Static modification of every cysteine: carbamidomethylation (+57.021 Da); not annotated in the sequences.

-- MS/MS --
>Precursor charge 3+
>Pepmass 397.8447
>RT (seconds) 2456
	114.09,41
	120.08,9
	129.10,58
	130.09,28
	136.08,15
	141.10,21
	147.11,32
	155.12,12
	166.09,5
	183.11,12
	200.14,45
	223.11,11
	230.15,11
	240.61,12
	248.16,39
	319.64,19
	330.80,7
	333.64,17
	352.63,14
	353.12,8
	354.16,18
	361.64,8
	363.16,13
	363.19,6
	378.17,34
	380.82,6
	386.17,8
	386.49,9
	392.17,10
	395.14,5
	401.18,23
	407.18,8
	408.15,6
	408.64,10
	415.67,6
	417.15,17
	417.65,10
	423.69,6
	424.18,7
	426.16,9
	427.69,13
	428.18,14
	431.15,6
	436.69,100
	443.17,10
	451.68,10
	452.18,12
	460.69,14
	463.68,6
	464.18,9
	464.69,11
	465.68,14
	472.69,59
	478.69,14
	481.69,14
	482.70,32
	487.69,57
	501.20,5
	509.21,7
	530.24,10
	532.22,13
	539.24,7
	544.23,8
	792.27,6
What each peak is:
129.10  y1-H2O
130.09  y1-NH3
136.08  imm. Y
147.11  y1
200.14  a2
230.15  y2-H2O
248.16  y2
363.19  y3
392.17  prec-NH3+++
417.15  y7-H2O++
417.65  y7-NH3++
426.16  y7++
482.70  y8++
530.24  y9-H2O++
539.24  y9++
Likeliest peptide: NILEASYDTK plus a calcium ion in place of two protons (+37.947 Da), site not determined
Estimated probability: 0.90
Competing matches: none found
Precursor neutral mass: 1190.512 Da

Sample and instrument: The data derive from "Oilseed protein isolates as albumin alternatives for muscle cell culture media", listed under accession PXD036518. Proteins were cut into peptides with trypsin. Mass spectrometer Orbitrap Exploris 480, fragmentation HCD.